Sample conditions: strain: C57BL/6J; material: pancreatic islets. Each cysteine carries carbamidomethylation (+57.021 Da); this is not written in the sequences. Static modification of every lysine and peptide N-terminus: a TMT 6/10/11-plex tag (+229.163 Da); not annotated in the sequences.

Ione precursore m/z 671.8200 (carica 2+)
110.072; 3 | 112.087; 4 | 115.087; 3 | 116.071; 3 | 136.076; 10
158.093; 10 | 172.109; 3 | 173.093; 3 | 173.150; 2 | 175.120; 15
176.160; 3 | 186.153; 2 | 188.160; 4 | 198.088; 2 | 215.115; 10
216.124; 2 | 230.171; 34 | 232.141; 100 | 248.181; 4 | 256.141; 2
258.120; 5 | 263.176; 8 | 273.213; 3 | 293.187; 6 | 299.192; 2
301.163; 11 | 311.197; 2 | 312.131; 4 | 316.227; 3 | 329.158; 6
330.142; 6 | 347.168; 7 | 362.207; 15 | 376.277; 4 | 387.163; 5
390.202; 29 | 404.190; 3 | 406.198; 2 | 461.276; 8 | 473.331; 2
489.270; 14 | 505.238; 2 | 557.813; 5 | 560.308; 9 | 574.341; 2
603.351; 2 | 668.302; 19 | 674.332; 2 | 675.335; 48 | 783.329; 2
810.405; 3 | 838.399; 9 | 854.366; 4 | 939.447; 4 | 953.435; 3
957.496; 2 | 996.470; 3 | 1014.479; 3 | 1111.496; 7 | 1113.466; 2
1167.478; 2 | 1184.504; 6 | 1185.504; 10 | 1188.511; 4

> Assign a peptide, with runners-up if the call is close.
1. CVAN(deam)YTGN(deam)GR: confident

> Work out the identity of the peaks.
112.087 imm R-NH3 | 136.076 imm Y | 158.093 y1-NH3 | 175.120 y1 | 215.115 y2-NH3 | 230.171 intact tag | 232.141 y2 | 329.158 y3-H2O | 330.142 y3-NH3 | 347.168 y3 | 362.207 a1 | 387.163 y4-NH3 | 390.202 b1 | 404.190 y4 | 461.276 a2 | 489.270 b2 | 505.238 y5 | 560.308 b3 | 668.302 y6 | 675.335 b4 | 783.329 y7 | 810.405 a5 | 838.399 b5 | 854.366 y8 | 939.447 b6 | 953.435 y9 | 996.470 b7 | 1111.496 b8

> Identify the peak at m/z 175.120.
That's y1 at m/z 175.120, in other words the last residue (R), charge 1+.

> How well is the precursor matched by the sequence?
Error in ppm: +5.1 (calculated m/z 671.8166).

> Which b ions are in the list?
b1, b2, b3, b4, b5, b6, b7 and b8.

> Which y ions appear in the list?
y1, y2, y3, y4, y5, y6, y7, y8 and y9.